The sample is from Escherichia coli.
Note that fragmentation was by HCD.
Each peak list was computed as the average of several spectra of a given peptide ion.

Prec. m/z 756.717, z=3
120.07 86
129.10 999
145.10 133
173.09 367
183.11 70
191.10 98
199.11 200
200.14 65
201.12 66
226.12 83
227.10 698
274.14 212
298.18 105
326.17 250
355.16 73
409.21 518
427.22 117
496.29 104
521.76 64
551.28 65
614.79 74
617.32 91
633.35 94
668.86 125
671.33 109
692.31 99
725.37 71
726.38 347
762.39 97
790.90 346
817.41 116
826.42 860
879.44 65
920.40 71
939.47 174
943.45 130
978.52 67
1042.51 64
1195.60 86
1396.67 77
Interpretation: GAKPAAKPQETSVADEAPEVTAT
ID confidence: strong
Modified residues: none
Protein: DNA polymerase I (polA, P00582)
Organism: Escherichia coli
Order not shown by the fragments: G1-K3, P4-A6, K7-V13, P18-E19, V20-T21
Assigned peaks: 120.07 (y1); 191.10 (y2); 617.32 (y6); 671.33 (y20+++); 496.29 (b6); 633.35 (b13++); 668.86 (b14++); 726.38 (b15++); 790.90 (b16++); 826.42 (b17++); 939.47 (b19++); 173.09 (y2-H2O); 274.14 (y3-H2O); 183.11 (int. VT-H2O); 199.11 (int. PE-CO); 200.14 (int. AK); 201.12 (int. VT); 226.12 (int. PQ); 227.10 (int. PE); 326.17 (int. PEV); 355.16 (int. PQE); 427.22 (int. PEVT)